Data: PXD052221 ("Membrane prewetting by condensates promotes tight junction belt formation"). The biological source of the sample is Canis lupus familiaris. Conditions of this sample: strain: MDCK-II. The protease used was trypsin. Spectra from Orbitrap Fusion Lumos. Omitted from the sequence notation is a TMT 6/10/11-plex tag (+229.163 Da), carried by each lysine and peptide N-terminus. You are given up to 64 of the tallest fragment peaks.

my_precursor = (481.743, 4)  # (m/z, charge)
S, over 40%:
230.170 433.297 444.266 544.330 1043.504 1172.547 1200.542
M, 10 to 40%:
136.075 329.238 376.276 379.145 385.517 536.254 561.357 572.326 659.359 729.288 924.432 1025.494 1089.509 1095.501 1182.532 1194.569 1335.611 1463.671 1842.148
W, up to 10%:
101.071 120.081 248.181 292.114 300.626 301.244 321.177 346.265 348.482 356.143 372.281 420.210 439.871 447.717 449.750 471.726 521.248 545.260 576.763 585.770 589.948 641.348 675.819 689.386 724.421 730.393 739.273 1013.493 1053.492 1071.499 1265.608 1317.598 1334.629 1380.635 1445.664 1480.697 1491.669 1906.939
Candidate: no peptide assigned